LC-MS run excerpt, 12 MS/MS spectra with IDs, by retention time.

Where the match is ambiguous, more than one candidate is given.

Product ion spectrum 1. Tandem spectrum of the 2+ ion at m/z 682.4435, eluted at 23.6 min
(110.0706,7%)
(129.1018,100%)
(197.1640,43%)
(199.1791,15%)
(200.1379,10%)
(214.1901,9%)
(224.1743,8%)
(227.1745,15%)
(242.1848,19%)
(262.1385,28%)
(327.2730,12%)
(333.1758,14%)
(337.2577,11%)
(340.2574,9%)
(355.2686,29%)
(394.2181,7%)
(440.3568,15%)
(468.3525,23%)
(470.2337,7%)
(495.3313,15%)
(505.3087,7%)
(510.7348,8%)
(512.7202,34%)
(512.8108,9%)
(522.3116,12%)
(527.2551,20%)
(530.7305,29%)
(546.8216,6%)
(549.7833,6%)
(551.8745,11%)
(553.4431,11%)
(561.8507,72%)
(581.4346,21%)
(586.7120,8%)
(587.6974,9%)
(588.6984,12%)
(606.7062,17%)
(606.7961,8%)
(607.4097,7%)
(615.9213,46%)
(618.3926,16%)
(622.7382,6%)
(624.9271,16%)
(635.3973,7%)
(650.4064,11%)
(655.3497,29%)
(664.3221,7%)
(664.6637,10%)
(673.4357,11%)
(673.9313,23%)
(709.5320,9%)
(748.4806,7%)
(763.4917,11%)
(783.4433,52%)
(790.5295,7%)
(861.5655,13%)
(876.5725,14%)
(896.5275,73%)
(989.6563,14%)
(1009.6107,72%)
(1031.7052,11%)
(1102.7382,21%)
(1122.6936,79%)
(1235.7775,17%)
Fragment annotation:
1122.6936  y10
896.5275  y8
1009.6107  y9
561.8507  y10 2+
783.4433  y7
615.9213  b11 2+
355.2686  b3
655.3497  y6
262.1385  y2
468.3525  b4
673.9313  p-NH3 2+
581.4346  b5
1102.7382  b10
527.2551  y5
242.1848  b2
1235.7775  y11
618.3926  y11 2+
440.3568  a4
199.1791  int(II-CO)
227.1745  int(II)
333.1758  y3
327.2730  a3
337.2577  b3-H2O
673.4357  p-H2O 2+
1031.7052  b9
551.8745  b10 2+
553.4431  a5
200.1379  int(AK)
214.1901  a2
340.2574  int(III)
709.5320  b6
224.1743  b2-H2O
505.3087  y9 2+
110.0706  imm. H
394.2181  int(KGHA)
607.4097  b11-NH3 2+
470.2337  y4
Best candidate: KIIIIKKGHAKD (prob. 99%)
Mods: none | Elemental formula: C63H114N18O15 | Monoisotopic mass: 1362.8711 Da | Species: Homo sapiens

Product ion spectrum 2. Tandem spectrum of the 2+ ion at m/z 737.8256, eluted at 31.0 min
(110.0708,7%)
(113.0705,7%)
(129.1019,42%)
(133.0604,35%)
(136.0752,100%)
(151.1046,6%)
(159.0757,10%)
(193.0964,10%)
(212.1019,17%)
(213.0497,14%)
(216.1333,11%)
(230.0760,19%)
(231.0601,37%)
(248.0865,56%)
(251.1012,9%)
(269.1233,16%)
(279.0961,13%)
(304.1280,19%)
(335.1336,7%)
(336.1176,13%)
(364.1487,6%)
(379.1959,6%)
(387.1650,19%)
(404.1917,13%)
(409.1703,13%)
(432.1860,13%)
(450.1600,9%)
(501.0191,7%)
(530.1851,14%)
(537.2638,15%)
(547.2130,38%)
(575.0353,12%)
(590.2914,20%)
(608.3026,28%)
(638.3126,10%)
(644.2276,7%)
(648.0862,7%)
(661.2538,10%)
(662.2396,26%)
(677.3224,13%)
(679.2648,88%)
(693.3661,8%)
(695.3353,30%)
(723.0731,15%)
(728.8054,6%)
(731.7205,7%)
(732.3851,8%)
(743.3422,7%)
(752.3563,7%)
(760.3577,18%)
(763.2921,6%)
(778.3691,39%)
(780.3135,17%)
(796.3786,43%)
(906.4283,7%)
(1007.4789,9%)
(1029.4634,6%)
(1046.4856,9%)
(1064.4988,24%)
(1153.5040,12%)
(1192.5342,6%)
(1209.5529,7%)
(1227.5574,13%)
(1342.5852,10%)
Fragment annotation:
136.0752  imm. Y
679.2648  y6
248.0865  y2
796.3786  b8
778.3691  b8-H2O
547.2130  int(PNGYD)
231.0601  y2-NH3
133.0604  y1
695.3353  b7
608.3026  b6
662.2396  y6-NH3
1064.4988  b11
590.2914  b6-H2O
304.1280  b3-H2O
230.0760  y2-H2O
212.1019  int(PN)
780.3135  y7
269.1233  int(PNG)
537.2638  b5
1227.5574  b12
279.0961  int(YD)
677.3224  b7-H2O
432.1860  int(PNGY)
409.1703  b4
336.1176  int(GYD)
1153.5040  y11
216.1333  int(SK)
661.2538  y6-H2O
159.0757  b2
1342.5852  b13
450.1600  y4-H2O
1007.4789  b10
1046.4856  b11-H2O
251.1012  int(YS)
1209.5529  b12-H2O
335.1336  int(NGY)
379.1959  int(YSK)
763.2921  y7-NH3
Best candidate: GTYSKASTPNGYDN (prob. 99%)
Mods: none | Elemental formula: C62H91N17O25 | Monoisotopic mass: 1473.6372 Da | Species: Homo sapiens

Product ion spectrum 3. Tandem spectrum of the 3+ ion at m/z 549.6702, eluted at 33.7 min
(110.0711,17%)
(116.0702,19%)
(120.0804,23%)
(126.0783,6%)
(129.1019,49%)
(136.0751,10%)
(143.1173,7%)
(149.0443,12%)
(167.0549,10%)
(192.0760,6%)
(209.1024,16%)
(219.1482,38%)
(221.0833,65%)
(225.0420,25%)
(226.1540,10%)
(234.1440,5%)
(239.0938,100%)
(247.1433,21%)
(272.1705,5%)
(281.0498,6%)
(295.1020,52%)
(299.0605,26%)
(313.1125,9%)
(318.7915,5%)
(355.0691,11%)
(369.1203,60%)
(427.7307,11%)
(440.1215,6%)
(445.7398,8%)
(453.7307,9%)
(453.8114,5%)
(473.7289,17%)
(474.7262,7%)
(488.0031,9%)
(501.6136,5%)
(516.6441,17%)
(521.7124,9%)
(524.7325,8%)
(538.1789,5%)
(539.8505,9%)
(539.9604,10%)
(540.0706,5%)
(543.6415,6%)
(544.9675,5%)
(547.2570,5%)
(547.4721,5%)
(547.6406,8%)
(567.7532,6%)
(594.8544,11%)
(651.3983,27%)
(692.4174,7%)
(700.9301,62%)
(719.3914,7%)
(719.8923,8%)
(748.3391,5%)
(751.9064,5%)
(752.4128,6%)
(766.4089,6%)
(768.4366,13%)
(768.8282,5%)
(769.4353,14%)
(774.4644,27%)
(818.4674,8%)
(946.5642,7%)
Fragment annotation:
700.9301  y12 2+
129.1019  y1-H2O
219.1482  a2
651.3983  y11 2+
774.4644  y13 2+
120.0804  imm. F
247.1433  b2
516.6441  y13 3+
594.8544  y10 2+
818.4674  y7
692.4174  y12-NH3 2+
946.5642  y8
234.1440  y2
Best candidate: VFVLNKKNKLTQSK (prob. 99%)
Mods: none | Elemental formula: C75H131N21O20 | Monoisotopic mass: 1645.9879 Da | Species: Homo sapiens

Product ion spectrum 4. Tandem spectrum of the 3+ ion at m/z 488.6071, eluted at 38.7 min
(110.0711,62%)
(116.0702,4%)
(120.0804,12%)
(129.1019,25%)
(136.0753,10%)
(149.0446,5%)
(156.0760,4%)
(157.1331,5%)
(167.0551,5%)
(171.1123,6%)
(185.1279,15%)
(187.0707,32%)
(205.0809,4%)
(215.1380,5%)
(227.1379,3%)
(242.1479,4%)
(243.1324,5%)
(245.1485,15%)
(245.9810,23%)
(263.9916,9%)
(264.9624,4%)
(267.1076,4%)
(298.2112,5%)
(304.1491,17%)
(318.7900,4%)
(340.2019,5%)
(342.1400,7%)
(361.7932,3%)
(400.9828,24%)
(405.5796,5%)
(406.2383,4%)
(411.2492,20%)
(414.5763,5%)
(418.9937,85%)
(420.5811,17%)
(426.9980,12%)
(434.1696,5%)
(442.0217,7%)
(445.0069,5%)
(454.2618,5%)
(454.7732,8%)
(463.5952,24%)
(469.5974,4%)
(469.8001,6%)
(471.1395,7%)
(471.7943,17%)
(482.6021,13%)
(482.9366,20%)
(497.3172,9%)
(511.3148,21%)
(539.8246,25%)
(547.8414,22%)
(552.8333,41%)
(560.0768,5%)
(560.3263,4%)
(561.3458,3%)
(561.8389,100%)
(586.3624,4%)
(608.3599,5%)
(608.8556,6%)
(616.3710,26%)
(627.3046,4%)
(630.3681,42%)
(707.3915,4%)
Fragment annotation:
561.8389  b11 2+
110.0711  imm. H
630.3681  b12 2+
552.8333  b11-H2O 2+
187.0707  y2-H2O
511.3148  b10 2+
482.9366  p-H2O 3+ iso1
482.6021  p-H2O 3+
454.7732  b9 2+
342.1400  y3
298.2112  int(LAL)
707.3915  b7-NH3
469.5974  y13 3+
205.0809  y2
627.3046  y6
Best candidate: GPARRSVLALTHEG (prob. 90%)
Mods: none | Elemental formula: C62H106N22O19 | Monoisotopic mass: 1462.8005 Da | Species: Homo sapiens

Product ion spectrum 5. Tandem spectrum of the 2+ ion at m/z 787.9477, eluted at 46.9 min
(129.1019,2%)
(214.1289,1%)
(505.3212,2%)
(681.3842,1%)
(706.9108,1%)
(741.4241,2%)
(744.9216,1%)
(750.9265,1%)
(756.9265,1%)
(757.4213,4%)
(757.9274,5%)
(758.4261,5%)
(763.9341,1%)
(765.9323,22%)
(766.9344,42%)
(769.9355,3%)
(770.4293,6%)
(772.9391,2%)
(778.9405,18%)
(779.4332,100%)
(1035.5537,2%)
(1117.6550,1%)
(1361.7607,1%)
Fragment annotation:
779.4332  p-NH3 2+
778.9405  p-H2O 2+
741.4241  b14-H2O 2+
1035.5537  y10
505.3212  b9 2+
706.9108  b13 2+
214.1289  b2
681.3842  y13 2+
1361.7607  y13
750.9265  y14-NH3 2+
Best candidate: GRIGRLVTRAAFNSG (prob. 90%)
Mods: none | Elemental formula: C67H115N25O19 | Monoisotopic mass: 1573.8801 Da | Species: Homo sapiens

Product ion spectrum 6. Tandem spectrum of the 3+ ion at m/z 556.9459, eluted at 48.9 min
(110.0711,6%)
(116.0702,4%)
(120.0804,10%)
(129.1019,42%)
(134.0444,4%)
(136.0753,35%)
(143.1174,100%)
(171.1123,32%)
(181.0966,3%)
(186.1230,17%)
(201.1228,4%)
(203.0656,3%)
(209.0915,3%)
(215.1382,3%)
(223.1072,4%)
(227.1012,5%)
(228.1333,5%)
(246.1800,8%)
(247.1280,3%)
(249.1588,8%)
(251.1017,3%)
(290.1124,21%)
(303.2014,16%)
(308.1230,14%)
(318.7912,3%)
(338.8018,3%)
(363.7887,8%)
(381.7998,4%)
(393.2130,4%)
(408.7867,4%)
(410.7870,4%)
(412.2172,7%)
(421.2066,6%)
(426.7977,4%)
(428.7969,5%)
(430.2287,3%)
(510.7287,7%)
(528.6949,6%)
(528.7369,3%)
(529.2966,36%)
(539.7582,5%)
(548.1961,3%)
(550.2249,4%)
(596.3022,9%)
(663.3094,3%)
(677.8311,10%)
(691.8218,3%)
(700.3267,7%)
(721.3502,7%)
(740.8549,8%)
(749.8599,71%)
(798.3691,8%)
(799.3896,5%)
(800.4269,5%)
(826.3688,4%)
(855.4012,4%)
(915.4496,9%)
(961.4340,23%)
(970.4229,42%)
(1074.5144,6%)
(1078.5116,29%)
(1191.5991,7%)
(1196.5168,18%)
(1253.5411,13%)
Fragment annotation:
143.1174  a2
749.8599  y13 2+
529.2966  y5
136.0753  imm. Y
171.1123  b2
1078.5116  y9
290.1124  int(GSY-H2O)
186.1230  int(GK)
303.2014  y3
308.1230  int(GSY)
677.8311  y11 2+
915.4496  y8
596.3022  y10 2+
740.8549  y13-H2O 2+
246.1800  y2
412.2172  int(PEGK)
1191.5991  y10
721.3502  y12 2+
421.2066  int(GSYI)
227.1012  int(PE)
800.4269  y7
539.7582  y9 2+
799.3896  y14 2+
228.1333  b3
550.2249  int(YDRD)
223.1072  int(SY-CO)
209.0915  int(PE-H2O)
251.1017  int(SY)
Best candidate: AVGSYIYDRDPEGKV (prob. 99%)
Mods: none | Elemental formula: C74H113N19O25 | Monoisotopic mass: 1667.8155 Da | Species: Homo sapiens

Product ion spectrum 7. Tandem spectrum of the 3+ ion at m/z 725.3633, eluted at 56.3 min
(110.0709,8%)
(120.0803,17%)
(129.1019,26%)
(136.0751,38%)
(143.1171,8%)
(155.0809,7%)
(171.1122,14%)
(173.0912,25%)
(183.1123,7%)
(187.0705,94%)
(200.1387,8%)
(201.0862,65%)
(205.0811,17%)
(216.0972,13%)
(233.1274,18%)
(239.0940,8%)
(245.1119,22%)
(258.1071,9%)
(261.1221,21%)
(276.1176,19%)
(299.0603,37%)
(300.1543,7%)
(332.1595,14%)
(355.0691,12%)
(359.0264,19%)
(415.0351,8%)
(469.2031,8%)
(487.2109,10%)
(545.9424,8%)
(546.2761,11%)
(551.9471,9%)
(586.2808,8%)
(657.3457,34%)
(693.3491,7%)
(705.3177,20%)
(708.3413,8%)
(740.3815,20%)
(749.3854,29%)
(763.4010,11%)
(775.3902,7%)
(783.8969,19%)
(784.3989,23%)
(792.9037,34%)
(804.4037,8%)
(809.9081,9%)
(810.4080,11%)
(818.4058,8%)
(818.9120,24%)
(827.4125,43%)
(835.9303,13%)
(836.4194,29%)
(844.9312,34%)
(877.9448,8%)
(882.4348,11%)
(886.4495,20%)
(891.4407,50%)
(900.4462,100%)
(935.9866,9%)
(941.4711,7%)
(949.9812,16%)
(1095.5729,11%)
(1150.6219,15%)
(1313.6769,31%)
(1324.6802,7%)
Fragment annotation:
900.4462  b17 2+
187.0705  y2-H2O
201.0862  int(AE)
891.4407  b17-H2O 2+
827.4125  b16-H2O 2+
136.0751  imm. Y
657.3457  b12 2+
792.9037  b15 2+
1313.6769  b12
749.3854  b14 2+
836.4194  b16 2+
173.0912  int(AE-CO)
784.3989  b15-H2O 2+ iso1
261.1221  b2
705.3177  b7
740.3815  b14-H2O 2+
783.8969  b15-H2O 2+
276.1176  y3
233.1274  a2
205.0811  y2
949.9812  b18 2+
171.1122  int(VA)
332.1595  b3
216.0972  int(SQ)
487.2109  int(PSSSQ)
258.1071  y3-H2O
143.1171  int(VA-CO)
586.2808  int(PSSSQV)
941.4711  b18-NH3 2+
300.1543  int(VAE)
Best candidate: YPAGSTQPIRIEPSSSQVAEG (prob. 99%)
Mods: none | Elemental formula: C93H148N26O34 | Monoisotopic mass: 2173.0651 Da | Species: Homo sapiens

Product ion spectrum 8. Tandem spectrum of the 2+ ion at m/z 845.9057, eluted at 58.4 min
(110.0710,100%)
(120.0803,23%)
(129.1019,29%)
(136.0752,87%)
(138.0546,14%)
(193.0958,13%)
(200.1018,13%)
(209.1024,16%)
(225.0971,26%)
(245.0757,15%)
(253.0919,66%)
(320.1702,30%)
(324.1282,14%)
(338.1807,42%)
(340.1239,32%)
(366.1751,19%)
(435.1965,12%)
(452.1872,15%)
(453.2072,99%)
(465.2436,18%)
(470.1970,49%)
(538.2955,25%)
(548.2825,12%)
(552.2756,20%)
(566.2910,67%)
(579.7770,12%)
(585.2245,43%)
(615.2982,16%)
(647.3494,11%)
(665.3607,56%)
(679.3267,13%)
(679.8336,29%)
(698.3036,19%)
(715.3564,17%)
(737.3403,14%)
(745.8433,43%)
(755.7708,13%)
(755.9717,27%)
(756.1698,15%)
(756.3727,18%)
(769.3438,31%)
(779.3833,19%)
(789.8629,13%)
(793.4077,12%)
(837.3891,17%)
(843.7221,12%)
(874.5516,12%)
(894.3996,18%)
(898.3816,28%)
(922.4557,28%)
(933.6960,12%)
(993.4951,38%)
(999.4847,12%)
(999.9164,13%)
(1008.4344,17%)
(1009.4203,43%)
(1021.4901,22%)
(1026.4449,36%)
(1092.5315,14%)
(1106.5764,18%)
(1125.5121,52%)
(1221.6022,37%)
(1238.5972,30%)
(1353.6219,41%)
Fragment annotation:
110.0710  imm. H
453.2072  b4
566.2910  b5
253.0919  int(HD)
665.3607  b6
1125.5121  y10
470.1970  y4
585.2245  y5
745.8433  y13 2+
1009.4203  y9-NH3
338.1807  b3
1353.6219  y12
993.4951  b9
1221.6022  b11
1026.4449  y9
340.1239  int(SHD)
769.3438  y7
320.1702  b3-H2O
1238.5972  y11
679.8336  b12 2+
898.3816  y8
922.4557  b8
225.0971  int(SH)
538.2955  a5
698.3036  y6
366.1751  int(HDL)
779.3833  b14 2+
1106.5764  b10
465.2436  int(HDLV)
715.3564  b13 2+
837.3891  p-NH3 2+
1008.4344  y9-H2O
209.1024  int(HA)
245.0757  y2-NH3
452.1872  y4-H2O
324.1282  int(DHA)
200.1018  int(AQ)
548.2825  b5-H2O
435.1965  b4-H2O
647.3494  b6-H2O
Best candidate: LSHDLVQEAIDHAQD (prob. 99%)
Mods: none | Elemental formula: C71H111N21O27 | Monoisotopic mass: 1689.7958 Da | Species: Homo sapiens

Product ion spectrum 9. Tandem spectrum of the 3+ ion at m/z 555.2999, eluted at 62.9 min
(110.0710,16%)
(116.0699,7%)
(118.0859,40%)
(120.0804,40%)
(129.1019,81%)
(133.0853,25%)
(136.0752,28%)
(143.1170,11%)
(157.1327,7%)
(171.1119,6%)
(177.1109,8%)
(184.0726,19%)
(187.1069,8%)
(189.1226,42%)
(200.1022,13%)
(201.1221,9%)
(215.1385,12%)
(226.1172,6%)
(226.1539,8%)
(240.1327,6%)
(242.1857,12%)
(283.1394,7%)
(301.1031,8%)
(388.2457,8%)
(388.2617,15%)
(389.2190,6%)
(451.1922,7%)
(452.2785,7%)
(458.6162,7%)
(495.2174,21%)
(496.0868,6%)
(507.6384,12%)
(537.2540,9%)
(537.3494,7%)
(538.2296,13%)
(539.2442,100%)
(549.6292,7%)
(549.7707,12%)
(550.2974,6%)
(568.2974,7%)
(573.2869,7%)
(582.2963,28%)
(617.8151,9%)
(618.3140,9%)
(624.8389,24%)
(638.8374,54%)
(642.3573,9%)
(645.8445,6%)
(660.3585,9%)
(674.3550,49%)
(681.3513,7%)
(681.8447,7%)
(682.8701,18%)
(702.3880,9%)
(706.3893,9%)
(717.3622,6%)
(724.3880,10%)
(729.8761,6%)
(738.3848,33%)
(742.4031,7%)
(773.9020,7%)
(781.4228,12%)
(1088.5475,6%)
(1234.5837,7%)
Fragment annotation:
638.8374  b11 2+
674.3550  b12 2+
189.1226  y2
118.0859  y1
120.0804  imm. F
738.3848  b13 2+
582.2963  b10 2+
242.1857  b2
706.3893  b6
773.9020  b14 2+
573.2869  b10-H2O 2+
729.8761  b13-NH3 2+
171.1119  y2-H2O
389.2190  b3
Best candidate: LKM(+15.99)FGIDRDAIAQAV (prob. 99%)
Mods: oxidation on M3 | Elemental formula: C73H122N20O22S | Monoisotopic mass: 1662.8763 Da | Species: Homo sapiens

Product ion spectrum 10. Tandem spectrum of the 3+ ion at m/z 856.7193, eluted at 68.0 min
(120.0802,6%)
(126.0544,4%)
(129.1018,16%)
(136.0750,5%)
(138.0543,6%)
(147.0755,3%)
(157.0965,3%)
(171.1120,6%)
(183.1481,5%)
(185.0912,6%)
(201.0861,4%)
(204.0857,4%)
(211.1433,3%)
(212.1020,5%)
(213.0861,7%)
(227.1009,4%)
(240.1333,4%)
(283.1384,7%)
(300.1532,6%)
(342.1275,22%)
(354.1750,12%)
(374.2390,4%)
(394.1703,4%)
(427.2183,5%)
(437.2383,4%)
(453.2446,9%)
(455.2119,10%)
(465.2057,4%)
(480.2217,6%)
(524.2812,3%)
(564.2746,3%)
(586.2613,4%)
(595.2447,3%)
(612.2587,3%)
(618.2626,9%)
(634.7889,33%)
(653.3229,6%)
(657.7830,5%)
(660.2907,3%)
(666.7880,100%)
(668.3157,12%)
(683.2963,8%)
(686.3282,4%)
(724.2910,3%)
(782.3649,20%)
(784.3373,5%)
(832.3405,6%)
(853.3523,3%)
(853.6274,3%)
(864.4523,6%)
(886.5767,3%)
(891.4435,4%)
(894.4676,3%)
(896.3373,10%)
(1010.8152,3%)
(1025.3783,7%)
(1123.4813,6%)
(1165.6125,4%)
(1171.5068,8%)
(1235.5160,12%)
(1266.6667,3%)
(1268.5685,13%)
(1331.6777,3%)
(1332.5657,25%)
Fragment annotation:
666.7880  y12 2+
634.7889  y12-CH4SO 2+
1332.5657  y12
342.1275  int(PDE)
782.3649  b8
1268.5685  y12-CH4SO
1235.5160  y11
354.1750  int(PNAA)
455.2119  int(PDEI)
896.3373  y8
453.2446  int(PNAAV)
618.2626  y11 2+
683.2963  b7
283.1384  int(PNA)
1025.3783  y9
213.0861  int(PD)
171.1120  int(AV)
300.1532  int(LEG)
480.2217  y4
185.0912  int(PD-CO)
832.3405  y8-CH4SO
1123.4813  b11
657.7830  y12-H2O 2+
212.1020  int(PN)
183.1481  int(IP-CO)
437.2383  int(EIPP)
586.2613  y11-CH4SO 2+
201.0861  b2
227.1009  int(EP)
724.2910  y6
612.2587  b6
660.2907  y6-CH4SO
211.1433  int(IP)
595.2447  y5
Best candidate: AEEPNAAVPDEIPPLEGDEDASRM(+15.99) (prob. 99%)
Mods: oxidation on M24 | Elemental formula: C106H166N28O44S | Monoisotopic mass: 2567.1333 Da | Species: Homo sapiens

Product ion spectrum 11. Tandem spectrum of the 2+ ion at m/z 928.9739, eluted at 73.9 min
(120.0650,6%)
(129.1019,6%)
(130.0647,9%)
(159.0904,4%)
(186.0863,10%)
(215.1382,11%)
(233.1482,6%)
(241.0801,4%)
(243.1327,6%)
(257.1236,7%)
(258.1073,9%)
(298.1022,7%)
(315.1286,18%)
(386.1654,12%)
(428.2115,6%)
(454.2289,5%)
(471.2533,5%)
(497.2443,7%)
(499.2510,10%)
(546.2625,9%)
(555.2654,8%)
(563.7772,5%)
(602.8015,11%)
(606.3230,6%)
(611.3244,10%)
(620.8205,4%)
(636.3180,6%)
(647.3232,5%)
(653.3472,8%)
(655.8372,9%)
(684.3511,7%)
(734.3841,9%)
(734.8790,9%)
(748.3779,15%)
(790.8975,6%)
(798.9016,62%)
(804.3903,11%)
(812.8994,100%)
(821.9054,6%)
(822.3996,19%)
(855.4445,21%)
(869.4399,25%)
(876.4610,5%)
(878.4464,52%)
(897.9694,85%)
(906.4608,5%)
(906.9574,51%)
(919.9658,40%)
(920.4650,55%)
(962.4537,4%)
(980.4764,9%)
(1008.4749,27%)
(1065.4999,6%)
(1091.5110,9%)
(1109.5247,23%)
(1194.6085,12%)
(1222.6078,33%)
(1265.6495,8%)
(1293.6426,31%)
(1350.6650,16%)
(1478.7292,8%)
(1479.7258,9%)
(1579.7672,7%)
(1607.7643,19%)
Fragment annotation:
812.8994  b13 2+
920.4650  p-H2O 2+ iso1
919.9658  p-H2O 2+
1222.6078  b9-NH3
1293.6426  b10-NH3
1008.4749  b7-NH3
869.4399  b14 2+
1109.5247  b8-NH3
1607.7643  b13-NH3
822.3996  b6-NH3
315.1286  int(GQE)
1350.6650  b11-NH3
748.3779  b12 2+
386.1654  int(AGQE)
804.3903  b13-NH3 2+
215.1382  y2-H2O
186.0863  int(GQ)
655.8372  b10 2+
258.1073  int(QE)
1479.7258  b12-NH3 iso1
1478.7292  b12-NH3
653.3472  b5
555.2654  b8-NH3 2+
257.1236  int(AGQ)
684.3511  b11 2+
497.2443  b4
636.3180  b5-NH3
243.1327  int(EI)
233.1482  y2
428.2115  int(GQEI)
120.0650  y1
647.3232  b10-NH3 2+
563.7772  b8 2+
159.0904  imm. W
Best candidate: (-17.03)-QQTRRWWTLAGQEIT (prob. 99%)
Mods: cyclisation to pyroglutamate on the N-terminus | Elemental formula: C83H125N25O24 | Monoisotopic mass: 1855.9329 Da | Species: Homo sapiens

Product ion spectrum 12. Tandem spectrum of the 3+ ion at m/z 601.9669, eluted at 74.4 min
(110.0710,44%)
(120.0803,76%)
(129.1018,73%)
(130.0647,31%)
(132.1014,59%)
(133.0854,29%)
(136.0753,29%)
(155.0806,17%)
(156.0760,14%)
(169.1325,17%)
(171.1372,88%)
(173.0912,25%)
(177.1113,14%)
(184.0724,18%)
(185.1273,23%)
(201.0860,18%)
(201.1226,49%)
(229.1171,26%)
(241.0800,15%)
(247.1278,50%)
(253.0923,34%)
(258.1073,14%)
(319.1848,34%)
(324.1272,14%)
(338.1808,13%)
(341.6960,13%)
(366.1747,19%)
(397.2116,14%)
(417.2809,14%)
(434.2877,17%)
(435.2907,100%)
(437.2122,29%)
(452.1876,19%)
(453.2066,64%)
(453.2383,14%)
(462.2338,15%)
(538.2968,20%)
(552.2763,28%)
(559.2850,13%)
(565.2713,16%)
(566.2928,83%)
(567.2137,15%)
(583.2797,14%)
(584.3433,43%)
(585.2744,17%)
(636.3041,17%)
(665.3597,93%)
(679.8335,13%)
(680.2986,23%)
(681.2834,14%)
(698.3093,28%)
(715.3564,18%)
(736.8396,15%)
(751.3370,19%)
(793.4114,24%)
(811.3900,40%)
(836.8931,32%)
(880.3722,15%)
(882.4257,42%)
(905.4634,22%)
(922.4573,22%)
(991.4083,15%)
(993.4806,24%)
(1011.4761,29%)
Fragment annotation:
665.3597  b6
566.2928  b5
453.2066  b4
132.1014  y1
247.1278  y2
201.1226  b2
110.0710  imm. H
882.4257  y8
811.3900  y7
253.0923  int(HD)
836.8931  b15 2+
1011.4761  y9
437.2122  int(AIDH)
698.3093  y6
229.1171  y2-H2O
173.0912  int(EA-CO)
793.4114  b7
185.1273  int(AI)
680.2986  y6-H2O
922.4573  b8
538.2968  a5
452.1876  int(DHAQ)
366.1747  int(HDL)
201.0860  int(EA)
715.3564  b13 2+
565.2713  y5-H2O
258.1073  int(QE)
324.1272  int(DHA)
681.2834  y6-NH3
583.2797  y5
397.2116  b7 2+
338.1808  b3
679.8335  b12 2+
Best candidate: LSHDLVQEAIDHAQDL (prob. 99%)
Mods: none | Elemental formula: C77H122N22O28 | Monoisotopic mass: 1802.8799 Da | Species: Homo sapiens

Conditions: The sample was obtained from Homo sapiens. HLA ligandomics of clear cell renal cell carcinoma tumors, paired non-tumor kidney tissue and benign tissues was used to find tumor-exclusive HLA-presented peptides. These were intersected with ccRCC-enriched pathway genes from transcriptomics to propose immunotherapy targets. Take into account that no protease digestion was applied to these peptides. Instrument and fragmentation method: LTQ Orbitrap, HCD.